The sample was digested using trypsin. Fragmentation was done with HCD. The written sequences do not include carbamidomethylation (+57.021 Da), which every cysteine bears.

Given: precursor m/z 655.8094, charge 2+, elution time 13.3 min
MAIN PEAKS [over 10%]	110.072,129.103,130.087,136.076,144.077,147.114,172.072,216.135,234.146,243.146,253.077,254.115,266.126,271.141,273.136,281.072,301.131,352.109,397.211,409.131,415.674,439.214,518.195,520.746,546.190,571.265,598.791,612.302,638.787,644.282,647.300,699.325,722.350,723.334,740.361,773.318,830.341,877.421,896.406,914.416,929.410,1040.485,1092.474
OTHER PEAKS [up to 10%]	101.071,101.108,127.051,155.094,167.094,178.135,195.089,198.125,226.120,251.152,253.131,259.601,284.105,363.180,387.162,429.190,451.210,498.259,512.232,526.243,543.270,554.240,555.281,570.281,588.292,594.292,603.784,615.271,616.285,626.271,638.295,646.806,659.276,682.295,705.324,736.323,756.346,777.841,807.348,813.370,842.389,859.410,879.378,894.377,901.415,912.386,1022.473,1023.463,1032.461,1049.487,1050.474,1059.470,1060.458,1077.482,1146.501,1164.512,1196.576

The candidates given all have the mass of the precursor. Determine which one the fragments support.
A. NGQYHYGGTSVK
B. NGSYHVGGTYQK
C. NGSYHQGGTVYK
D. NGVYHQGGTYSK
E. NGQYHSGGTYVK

D. The matched b and y ions number 6 for A, 6 for B, 6 for C, 23 for D and 6 for E.

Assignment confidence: 99%
Assigned peaks:
mz,ion
110.072,imm. H
172.072,b2+
271.141,b3+
136.076,imm. Y
1040.485,y9+
877.421,y8+
234.146,y2+
612.302,y6+
129.103,y1-H2O+
740.361,y7+
147.114,y1+
439.214,y8++
723.334,y7-NH3+
130.087,y1-NH3+
647.300,prec-NH3++
520.746,y9++
301.131,internal YH
266.126,internal HQ
571.265,b5+
598.791,y11++
216.135,y2-H2O+
397.211,y3+
722.350,y7-H2O+
896.406,b9-H2O+
144.077,a2+
699.325,b6+
914.416,b9+
243.146,a3+
254.115,b3-NH3+
273.136,internal YH-CO
570.281,y10++
543.270,a5+
429.190,internal YHQ
859.410,y8-H2O+
682.295,b6-NH3+
555.281,y5+
1077.482,b10+
646.806,prec-H2O++
1022.473,y9-H2O+
1059.470,b10-H2O+
253.131,b3-H2O+
813.370,b8+
101.108,imm. K
554.240,b5-NH3+
1146.501,b11-H2O+
498.259,y4+
594.292,y6-H2O+
512.232,y9-NH3++
1049.487,a10+
1023.463,y9-NH3+
101.071,imm. Q
1164.512,b11+
1060.458,b10-NH3+
756.346,b7+
1196.576,y11+